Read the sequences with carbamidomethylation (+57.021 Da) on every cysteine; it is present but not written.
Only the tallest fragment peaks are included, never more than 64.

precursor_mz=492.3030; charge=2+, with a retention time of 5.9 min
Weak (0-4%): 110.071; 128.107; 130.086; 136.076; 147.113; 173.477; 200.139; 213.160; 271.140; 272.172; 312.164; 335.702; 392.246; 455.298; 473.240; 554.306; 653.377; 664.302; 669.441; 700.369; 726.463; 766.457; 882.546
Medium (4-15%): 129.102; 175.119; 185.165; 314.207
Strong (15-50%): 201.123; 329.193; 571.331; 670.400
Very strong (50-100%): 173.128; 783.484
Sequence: TVIVK[+114.0429]GPR
ID confidence: high
Theoretical neutral mass: 982.5924 Da | Intensity explained: 93% | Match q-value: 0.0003 | Residues the ladder does not order: none
Annotation:
| m/z | ion |
|---|---|
| 173.128 | a2 |
| 175.119 | y1 |
| 185.165 | int VI-CO |
| 201.123 | b2 |
| 213.160 | int VI |
| 272.172 | y2 |
| 312.164 | y3-NH3 |
| 314.207 | b3 |
| 329.193 | y3 |
| 335.702 | y5++ |
| 392.246 | y6++ |
| 455.298 | int IVK[+114.0429] |
| 554.306 | y4-NH3 |
| 571.331 | y4 |
| 653.377 | y5-NH3 |
| 670.400 | y5 |
| 766.457 | y6-NH3 |
| 783.484 | y6 |
| 882.546 | y7 |

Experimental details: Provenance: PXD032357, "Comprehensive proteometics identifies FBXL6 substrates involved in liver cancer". Sample origin: Mus musculus. Sample conditions: material: liver tissue; health: normal tissue. Protease: trypsin. Spectra from Orbitrap Fusion, fragmentation method HCD.